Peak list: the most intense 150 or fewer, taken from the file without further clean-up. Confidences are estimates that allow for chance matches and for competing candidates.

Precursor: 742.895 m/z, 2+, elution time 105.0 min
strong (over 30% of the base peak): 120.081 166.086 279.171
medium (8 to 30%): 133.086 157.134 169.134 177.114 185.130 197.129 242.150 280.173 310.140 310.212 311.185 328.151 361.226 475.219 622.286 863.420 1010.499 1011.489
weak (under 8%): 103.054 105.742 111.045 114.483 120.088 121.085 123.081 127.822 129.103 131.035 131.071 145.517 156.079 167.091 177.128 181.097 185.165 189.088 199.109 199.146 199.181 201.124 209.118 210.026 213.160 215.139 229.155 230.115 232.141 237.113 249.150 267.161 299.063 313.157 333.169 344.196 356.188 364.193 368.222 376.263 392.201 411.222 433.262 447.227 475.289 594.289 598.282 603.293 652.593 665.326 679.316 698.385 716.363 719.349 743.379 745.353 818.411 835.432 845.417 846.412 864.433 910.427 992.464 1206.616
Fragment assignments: 166.086 = y1 | 279.171 = y2 | 475.289 = y4 | 185.130 = b2 | 242.150 = b3 | 716.363 = b7 | 1010.499 = b9 | 1206.616 = b11 | 845.417 = b8-H2O | 157.134 = a2 | 169.134 = internal PV-CO | 181.097 = internal PT-H2O | 185.165 = internal VL-CO | 197.129 = internal PV | 199.109 = internal PT | 213.160 = internal VL | 310.140 = internal PTE-H2O | 310.212 = internal PVL | 328.151 = internal PTE | 344.196 = internal FPV | 475.219 = internal FPTE | 622.286 = internal PTEFF | 120.081 = imm(F) | 121.085 = imm(F) isotope | 167.091 = y1 isotope | 280.173 = y2 isotope
First choice: ALGFPTEFFPVLF (prob. 0.99)
Modified residues: none | Monoisotopic mass: 1483.7751 Da | Matched intensity: 56% | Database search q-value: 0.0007 | Observed mass: 1483.775 Da | Specificity: one end was not made by the enzyme

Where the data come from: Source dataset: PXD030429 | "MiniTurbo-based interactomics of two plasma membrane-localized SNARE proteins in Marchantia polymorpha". Material from Marchantia polymorpha was analysed. Digested with trypsin. Spectra were recorded on Q Exactive using HCD fragmentation.